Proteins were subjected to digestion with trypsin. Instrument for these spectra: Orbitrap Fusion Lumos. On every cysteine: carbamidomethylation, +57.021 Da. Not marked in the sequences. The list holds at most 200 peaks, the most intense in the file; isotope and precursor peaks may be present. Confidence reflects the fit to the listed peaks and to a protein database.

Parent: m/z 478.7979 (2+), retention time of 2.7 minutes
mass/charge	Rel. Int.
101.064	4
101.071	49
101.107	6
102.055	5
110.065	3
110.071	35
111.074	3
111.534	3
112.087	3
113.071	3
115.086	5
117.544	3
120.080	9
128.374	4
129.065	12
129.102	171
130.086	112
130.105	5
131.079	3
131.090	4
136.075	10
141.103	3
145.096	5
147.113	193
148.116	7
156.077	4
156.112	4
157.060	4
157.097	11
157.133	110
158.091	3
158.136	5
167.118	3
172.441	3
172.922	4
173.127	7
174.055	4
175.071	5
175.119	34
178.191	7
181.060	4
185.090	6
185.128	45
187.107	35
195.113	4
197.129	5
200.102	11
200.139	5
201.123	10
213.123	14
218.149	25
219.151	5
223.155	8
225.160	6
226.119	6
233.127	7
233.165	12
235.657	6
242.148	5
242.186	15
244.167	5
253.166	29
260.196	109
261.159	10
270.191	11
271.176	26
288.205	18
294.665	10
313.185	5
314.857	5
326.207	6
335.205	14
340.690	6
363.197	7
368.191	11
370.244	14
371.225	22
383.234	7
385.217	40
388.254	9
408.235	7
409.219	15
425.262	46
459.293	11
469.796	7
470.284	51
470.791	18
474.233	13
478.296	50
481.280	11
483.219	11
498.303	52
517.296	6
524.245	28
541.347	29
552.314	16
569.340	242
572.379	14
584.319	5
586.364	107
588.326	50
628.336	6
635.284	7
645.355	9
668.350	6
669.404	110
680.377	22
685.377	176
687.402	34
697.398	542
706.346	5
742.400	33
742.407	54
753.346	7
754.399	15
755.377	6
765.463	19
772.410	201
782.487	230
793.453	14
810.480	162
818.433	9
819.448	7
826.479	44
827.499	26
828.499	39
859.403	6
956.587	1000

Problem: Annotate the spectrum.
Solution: 101.071 = Imm-Q | 101.107 = Imm-K | 112.087 = Imm-R-NH3 | 129.102 = y1-H2O | 130.086 = y1-NH3 | 130.105 = y1-H2O 13C | 131.090 = y1-NH3 13C | 147.113 = y1 | 148.116 = y1 13C | 157.133 = internal-LA-CO | 158.136 = internal-LA-CO 13C | 185.128 = internal-LA | 200.102 = internal-AQ | 242.148 = internal-QL | 242.186 = y2-H2O | 253.166 = b2-NH3 | 260.196 = y2 | 270.191 = b2 | 313.185 = internal-LAQ | 340.690 = b6-NH3^2 | 368.191 = b3-NH3 | 370.244 = y3-H2O | 371.225 = y3-NH3 | 385.217 = b3 | 388.254 = y3 | 459.293 = y4 | 469.796 = p-H2O^2 | 470.284 = p-NH3^2 | 481.280 = b4-NH3 | 498.303 = b4 | 541.347 = a5 | 552.314 = b5-NH3 | 569.340 = b5 | 572.379 = y5 | 669.404 = a6 | 680.377 = b6-NH3 | 687.402 = y6 | 697.398 = b6 | 782.487 = a7 | 793.453 = b7-NH3 | 810.480 = b7 | 826.479 = y7-NH3 | 956.587 = p

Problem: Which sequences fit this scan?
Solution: IRDLAQLK (99%)

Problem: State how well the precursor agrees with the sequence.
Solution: With a calculated m/z of 478.7980, the error comes to -0.2 ppm.

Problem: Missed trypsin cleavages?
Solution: 1, located after R2.

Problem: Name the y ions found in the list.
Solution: y1, y2, y3, y4, y5 and y6.